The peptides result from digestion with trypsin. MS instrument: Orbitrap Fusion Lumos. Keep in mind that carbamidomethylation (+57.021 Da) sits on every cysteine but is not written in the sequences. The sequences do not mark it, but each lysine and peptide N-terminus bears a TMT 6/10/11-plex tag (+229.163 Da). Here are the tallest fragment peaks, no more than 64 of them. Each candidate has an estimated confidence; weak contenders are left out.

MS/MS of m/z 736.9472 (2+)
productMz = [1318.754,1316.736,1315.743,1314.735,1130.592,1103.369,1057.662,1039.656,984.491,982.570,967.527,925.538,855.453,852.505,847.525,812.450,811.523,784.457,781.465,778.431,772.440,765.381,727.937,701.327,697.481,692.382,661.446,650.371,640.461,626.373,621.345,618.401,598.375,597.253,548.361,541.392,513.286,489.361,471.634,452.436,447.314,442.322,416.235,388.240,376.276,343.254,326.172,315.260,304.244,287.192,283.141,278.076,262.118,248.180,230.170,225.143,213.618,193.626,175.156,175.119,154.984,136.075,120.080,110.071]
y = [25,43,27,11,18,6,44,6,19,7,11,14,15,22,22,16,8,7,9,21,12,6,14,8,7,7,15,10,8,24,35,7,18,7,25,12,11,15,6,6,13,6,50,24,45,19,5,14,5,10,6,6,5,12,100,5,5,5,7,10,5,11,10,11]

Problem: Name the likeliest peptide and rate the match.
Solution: GEPIWITAK
Certainty: very strong

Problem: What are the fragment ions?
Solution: y1 at 376.276, y2 at 447.314, y3 at 548.361, y4 at 661.446, y5 at 847.525, y7 at 1057.662, b1 at 287.192, b2 at 416.235, b3 at 513.286, b4 at 626.373, b5 at 812.450, b6 at 925.538, y7-H2O at 1039.656, a2 at 388.240, a4 at 598.375, a5 at 784.457, precursor-H2O(2+) at 727.937, tag ion at 230.170
Looks chimeric with: LYDAYELK/2 at m/z 736.92, with y2 at 489.361, y3 at 618.401, b3 at 621.345, b4 at 692.382, y4 at 781.465, y5 at 852.505, b5 at 855.453, y6 at 967.527, b6 at 984.491, y7 at 1130.592